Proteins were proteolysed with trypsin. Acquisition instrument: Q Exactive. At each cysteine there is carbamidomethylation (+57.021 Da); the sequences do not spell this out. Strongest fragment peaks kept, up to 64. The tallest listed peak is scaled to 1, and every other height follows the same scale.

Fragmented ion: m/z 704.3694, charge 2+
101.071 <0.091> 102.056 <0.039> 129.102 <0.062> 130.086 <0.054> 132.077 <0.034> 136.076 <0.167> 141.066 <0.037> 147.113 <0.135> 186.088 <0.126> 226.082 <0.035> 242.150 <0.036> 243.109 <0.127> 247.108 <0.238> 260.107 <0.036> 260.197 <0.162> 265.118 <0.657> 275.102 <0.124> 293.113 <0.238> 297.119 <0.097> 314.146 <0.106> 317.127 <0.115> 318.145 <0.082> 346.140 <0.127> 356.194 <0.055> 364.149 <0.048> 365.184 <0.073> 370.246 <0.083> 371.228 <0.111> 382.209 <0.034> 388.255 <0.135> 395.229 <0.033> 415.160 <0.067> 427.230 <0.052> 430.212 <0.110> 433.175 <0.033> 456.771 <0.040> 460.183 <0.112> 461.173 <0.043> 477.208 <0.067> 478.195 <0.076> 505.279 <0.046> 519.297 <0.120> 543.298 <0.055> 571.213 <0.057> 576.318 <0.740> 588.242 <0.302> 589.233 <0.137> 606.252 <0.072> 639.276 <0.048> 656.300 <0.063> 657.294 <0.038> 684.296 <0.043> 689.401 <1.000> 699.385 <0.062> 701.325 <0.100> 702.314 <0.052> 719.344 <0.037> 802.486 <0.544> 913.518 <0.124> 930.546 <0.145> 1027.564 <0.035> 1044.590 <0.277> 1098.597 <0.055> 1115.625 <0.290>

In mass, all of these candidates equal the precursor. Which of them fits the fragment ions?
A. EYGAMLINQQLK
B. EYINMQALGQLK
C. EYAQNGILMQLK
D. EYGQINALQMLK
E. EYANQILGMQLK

EYANQILGMQLK (E). How many b and y ions match? 5 for A, 5 for B, 10 for C, 7 for D and 14 for E.

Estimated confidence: confident
Fragment matches:
  147.113 y1
  260.197 y2
  388.255 y3
  519.297 y4
  576.318 y5
  689.401 y6
  802.486 y7
  930.546 y8
  1044.590 y9
  1115.625 y10
  293.113 b2
  364.149 b3
  478.195 b4
  606.252 b5
  129.102 y1-H2O
  130.086 y1-NH3
  370.246 y3-H2O
  371.228 y3-NH3
  913.518 y8-NH3
  1027.564 y9-NH3
  1098.597 y10-NH3
  275.102 b2-H2O
  346.140 b3-H2O
  460.183 b4-H2O
  588.242 b5-H2O
  701.325 b6-H2O
  702.314 b6-NH3
  102.056 a1
  265.118 a2
  186.088 int(AN)
  242.150 int(QI)
  243.109 int(NQ)
  260.107 int(MQ)
  314.146 int(ANQ)
  317.127 int(GMQ)
  356.194 int(NQI)
  427.230 int(ANQI)
  430.212 int(LGMQ)
  477.208 int(YANQ)
  101.071 Q immonium
  136.076 Y immonium